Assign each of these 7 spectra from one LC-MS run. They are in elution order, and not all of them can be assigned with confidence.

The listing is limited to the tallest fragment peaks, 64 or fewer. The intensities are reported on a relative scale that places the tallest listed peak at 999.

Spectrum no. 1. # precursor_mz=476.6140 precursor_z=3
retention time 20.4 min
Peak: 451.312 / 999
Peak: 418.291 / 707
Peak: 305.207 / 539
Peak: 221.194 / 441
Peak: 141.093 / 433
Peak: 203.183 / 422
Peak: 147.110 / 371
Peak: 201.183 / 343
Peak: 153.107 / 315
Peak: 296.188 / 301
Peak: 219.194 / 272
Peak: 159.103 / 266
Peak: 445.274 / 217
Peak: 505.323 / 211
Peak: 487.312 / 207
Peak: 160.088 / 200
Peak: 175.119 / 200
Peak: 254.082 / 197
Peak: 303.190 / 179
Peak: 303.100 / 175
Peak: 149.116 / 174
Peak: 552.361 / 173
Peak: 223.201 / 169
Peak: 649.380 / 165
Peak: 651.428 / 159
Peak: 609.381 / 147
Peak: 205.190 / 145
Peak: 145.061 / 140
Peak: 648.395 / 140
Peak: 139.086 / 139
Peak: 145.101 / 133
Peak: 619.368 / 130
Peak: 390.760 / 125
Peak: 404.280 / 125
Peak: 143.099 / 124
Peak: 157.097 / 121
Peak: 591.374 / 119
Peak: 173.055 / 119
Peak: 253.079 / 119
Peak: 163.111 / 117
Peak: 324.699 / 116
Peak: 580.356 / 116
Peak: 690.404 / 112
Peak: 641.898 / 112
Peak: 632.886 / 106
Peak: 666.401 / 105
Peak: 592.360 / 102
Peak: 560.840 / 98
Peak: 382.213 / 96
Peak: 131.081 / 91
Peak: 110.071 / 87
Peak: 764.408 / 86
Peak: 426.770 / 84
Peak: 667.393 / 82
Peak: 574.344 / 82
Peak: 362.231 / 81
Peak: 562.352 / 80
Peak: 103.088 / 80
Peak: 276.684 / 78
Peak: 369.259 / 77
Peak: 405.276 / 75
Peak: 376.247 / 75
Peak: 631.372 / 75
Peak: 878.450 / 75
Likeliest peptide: [iTRAQ8plex]-VSAGAASEK[iTRAQ8plex]
Conf.: 95%
Calculated mass: 1426.8241 Da
Matched intensity: 16%
Cleavages seen: 7 of 8
Stretches of unproven order: S2-A3
Peak labels:
mz,ion
404.280,b1
451.312,y1
562.352,b3
580.356,y2
591.374,a4
619.368,b4
649.380,y3-H2O
667.393,y3
690.404,b5

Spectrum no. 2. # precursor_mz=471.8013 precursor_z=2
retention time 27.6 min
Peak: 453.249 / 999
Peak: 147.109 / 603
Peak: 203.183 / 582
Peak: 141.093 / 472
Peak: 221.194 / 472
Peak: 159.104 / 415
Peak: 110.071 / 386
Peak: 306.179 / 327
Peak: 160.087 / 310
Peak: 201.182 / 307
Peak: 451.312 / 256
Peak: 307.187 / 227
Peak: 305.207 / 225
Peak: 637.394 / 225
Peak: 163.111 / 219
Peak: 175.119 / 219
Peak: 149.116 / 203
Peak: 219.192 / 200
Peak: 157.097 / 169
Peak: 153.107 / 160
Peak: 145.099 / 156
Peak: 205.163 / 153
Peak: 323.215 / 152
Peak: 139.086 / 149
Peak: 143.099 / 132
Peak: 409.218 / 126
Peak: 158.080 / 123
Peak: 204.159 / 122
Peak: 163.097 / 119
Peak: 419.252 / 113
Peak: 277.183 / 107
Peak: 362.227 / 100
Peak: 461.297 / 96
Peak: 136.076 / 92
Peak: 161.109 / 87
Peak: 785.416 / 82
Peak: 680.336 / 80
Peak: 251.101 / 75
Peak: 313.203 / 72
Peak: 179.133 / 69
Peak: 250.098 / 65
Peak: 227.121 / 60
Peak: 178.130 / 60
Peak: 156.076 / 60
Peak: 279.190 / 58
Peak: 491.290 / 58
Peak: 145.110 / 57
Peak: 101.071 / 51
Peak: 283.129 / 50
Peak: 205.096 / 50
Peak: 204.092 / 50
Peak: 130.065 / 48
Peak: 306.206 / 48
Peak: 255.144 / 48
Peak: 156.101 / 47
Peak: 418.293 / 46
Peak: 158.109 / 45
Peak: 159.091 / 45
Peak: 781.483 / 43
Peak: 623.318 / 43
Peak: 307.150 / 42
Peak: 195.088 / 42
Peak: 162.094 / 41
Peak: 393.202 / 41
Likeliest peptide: no peptide assigned

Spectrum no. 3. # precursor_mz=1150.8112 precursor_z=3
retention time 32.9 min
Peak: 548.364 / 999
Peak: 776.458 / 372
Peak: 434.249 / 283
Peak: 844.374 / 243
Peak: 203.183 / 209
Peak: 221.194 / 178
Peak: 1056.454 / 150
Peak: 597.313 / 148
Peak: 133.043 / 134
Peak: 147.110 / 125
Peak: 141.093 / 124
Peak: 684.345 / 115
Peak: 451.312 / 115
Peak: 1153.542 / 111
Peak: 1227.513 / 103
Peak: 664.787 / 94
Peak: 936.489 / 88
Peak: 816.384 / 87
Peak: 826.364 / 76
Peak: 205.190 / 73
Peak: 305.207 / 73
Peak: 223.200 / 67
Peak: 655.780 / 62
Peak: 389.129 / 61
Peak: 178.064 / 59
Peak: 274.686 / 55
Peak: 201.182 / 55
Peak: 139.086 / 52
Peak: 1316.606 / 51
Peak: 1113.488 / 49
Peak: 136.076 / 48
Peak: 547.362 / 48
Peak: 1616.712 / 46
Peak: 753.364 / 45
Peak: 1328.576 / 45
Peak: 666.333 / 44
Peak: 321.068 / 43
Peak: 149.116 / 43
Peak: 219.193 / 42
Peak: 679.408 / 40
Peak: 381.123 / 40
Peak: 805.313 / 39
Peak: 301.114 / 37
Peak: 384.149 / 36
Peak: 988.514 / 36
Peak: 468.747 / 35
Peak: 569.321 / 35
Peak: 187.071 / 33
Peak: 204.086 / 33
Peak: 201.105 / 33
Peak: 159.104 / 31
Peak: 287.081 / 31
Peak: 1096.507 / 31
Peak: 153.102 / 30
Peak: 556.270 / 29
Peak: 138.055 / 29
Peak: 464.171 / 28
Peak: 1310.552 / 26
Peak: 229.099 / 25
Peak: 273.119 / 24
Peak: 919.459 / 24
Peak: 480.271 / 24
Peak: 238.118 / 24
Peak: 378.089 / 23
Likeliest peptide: [iTRAQ8plex]-EYSC[Carbamidomethyl]PDGNTC[Carbamidomethyl]C[Carbamidomethyl]SVGGGEYGC[Carbamidomethyl]C[Carbamidomethyl]PMPK[iTRAQ8plex]
Conf.: 99%
Calculated mass: 3449.4374 Da
Matched intensity: 69%
Cleavages seen: 17 of 24
Stretches of unproven order: P5-D6, C10-V13, G14-E17
Peak labels:
mz,ion
133.043,imm(C(cam))
136.076,imm(Y)
187.071,internal-GE
201.105,internal-PM-CO
229.099,internal-PM
273.119,internal-GNT
274.686,y2++
301.114,internal-GGGE
321.068,internal-C[Carbamidomethyl]C[Carbamidomethyl]
378.089,internal-GC[Carbamidomethyl]C[Carbamidomethyl]
384.149,internal-PDGN
389.129,internal-C[Carbamidomethyl]PM
434.249,b1
451.312,y1
468.747,y5++
548.364,y2
569.321,a2
597.313,b2
666.333,b3-H2O
679.408,y3
684.345,b3
776.458,y4
816.384,a4
826.364,b4-H2O
844.374,b4
919.459,y5-NH3
936.489,y5
1056.454,b6
1096.507,y6
1113.488,b7
1153.542,y7
1227.513,b8
1310.552,b9-H2O
1316.606,y8
1328.576,b9
1616.712,y12

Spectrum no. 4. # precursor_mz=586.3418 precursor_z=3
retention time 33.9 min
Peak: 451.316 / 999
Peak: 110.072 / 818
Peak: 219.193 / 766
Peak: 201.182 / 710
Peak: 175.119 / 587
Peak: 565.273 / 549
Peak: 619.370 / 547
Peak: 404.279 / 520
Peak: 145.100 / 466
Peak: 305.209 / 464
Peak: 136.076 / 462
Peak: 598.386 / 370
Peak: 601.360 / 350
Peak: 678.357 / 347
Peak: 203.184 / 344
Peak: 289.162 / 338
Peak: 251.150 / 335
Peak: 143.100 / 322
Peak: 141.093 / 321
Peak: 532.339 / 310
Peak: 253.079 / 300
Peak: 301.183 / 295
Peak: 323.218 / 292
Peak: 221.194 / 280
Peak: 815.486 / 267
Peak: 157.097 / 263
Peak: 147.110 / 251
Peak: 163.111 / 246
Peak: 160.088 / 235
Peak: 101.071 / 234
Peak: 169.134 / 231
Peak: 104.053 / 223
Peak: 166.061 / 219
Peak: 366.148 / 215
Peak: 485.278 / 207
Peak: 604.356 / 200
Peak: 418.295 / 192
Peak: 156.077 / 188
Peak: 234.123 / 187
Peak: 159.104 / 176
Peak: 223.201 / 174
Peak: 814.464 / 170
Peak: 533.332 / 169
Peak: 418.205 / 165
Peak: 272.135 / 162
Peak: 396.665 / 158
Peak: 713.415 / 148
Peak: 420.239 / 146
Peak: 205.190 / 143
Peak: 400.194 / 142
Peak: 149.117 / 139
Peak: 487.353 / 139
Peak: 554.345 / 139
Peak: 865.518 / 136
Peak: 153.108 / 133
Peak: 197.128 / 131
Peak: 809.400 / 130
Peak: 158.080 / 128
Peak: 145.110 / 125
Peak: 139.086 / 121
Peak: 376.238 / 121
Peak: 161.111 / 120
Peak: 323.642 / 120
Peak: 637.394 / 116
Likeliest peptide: [iTRAQ8plex]-VQSPVQTDFK[iTRAQ8plex]
Conf.: 98%
Calculated mass: 1755.9981 Da
Matched intensity: 22%
Cleavages seen: 8 of 9
Stretches of unproven order: P4-V5
Peak labels:
mz,ion
101.071,imm(Q)
404.279,b1
451.316,y1
532.339,b2
598.386,y2
601.360,b3-H2O
619.370,b3
713.415,y3
814.464,y4
815.486,b5

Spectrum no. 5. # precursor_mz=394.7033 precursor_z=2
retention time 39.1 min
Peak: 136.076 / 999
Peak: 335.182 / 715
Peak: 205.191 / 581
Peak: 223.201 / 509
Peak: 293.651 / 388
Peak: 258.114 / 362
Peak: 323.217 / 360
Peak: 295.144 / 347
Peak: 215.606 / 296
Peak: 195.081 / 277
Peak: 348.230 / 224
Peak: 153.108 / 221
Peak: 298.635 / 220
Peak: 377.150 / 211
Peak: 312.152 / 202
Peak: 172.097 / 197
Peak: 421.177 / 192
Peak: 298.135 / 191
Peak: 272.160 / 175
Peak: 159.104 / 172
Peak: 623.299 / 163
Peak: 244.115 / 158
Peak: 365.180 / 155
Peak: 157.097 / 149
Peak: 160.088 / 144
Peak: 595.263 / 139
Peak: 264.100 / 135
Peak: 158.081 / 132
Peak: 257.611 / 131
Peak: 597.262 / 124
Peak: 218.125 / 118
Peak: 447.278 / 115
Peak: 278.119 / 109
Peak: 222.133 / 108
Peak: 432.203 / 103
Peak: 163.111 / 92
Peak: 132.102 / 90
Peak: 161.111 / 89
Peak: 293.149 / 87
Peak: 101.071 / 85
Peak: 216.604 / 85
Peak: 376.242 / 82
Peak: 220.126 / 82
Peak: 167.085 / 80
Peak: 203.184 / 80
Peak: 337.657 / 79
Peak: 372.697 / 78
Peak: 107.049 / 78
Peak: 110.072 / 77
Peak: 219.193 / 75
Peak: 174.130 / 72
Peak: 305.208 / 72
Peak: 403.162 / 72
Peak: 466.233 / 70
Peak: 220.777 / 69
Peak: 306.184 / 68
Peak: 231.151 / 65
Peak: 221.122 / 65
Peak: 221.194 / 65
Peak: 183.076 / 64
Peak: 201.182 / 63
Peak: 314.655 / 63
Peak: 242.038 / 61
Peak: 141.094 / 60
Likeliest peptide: not identified

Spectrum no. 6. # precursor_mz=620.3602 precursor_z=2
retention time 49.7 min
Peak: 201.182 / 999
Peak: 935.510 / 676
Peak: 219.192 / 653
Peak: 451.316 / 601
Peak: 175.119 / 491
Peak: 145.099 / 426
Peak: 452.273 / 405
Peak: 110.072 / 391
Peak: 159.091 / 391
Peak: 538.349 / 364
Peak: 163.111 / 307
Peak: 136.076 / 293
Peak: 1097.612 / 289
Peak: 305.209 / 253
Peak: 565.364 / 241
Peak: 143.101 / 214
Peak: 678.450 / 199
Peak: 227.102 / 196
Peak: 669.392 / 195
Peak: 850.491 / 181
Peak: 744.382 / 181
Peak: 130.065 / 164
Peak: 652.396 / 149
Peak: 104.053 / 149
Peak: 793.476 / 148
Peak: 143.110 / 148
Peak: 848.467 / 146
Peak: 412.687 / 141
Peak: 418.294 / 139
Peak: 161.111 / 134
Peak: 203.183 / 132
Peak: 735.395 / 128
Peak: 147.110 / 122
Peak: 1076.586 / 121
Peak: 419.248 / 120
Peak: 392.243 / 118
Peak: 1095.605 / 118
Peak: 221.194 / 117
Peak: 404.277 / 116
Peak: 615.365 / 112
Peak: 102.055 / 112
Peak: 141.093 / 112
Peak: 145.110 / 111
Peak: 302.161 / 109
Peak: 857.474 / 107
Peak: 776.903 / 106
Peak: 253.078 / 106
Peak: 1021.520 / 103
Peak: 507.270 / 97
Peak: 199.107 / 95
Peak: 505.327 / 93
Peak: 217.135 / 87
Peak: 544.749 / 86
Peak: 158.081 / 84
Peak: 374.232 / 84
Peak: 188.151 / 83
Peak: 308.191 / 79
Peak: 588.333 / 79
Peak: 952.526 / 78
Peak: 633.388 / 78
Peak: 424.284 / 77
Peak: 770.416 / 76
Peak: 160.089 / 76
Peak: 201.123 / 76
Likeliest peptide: [iTRAQ8plex]-SLFWNLR
Conf.: 55%
Peak labels:
mz,ion
159.091,imm(W)
175.119,y1
392.243,b1
505.327,b2
588.333,y4
652.396,b3
735.395,y5
848.467,y6
935.510,b5-NH3
952.526,b5

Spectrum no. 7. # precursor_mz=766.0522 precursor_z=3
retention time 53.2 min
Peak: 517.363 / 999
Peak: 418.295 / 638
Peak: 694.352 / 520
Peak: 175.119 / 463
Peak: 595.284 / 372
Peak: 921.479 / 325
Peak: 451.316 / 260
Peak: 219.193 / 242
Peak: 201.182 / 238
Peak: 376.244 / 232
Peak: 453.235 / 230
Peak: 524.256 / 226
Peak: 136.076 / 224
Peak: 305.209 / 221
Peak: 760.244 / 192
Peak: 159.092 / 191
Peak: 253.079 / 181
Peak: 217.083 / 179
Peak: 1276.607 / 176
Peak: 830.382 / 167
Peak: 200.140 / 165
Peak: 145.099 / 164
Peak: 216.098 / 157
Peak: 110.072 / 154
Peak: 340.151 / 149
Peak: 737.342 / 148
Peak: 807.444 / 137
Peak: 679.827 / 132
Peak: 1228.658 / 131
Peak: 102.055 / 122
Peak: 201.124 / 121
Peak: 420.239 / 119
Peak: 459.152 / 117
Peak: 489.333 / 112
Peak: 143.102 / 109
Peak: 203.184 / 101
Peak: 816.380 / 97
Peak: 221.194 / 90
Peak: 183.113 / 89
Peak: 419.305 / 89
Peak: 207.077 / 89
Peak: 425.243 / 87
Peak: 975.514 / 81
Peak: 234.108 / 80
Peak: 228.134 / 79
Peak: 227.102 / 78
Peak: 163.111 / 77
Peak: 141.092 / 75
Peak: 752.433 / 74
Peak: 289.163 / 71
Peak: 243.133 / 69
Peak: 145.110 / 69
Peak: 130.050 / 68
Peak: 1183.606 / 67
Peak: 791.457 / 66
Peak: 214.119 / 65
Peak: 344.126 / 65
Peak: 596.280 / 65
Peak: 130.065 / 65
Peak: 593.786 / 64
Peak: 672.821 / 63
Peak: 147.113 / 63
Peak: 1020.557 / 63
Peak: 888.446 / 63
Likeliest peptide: [iTRAQ8plex]-IVPMDDEGDVNIVASFDR
Conf.: 99%
Calculated mass: 2295.1360 Da
Matched intensity: 39%
Cleavages seen: 9 of 17
Stretches of unproven order: P3-D6, E7-D9, A14-D17
Peak labels:
mz,ion
102.055,imm(E)
175.119,y1
344.126,internal-PMD
418.295,b1
459.152,internal-PMDD
517.363,b2
595.284,y5
694.352,y6
807.444,y7
921.479,y8
975.514,b6
1020.557,y9
1276.607,b9

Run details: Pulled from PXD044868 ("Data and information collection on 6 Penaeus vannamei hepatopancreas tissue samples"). The sample was taken from Penaeus vannamei. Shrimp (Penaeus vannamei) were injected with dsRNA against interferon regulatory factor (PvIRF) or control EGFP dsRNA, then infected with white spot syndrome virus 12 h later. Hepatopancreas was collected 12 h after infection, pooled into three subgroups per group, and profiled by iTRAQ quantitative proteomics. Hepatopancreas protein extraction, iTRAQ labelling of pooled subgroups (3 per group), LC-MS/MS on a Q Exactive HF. Enzymatic digestion was performed using trypsin. Measurements were performed with Q Exactive HF as the instrument.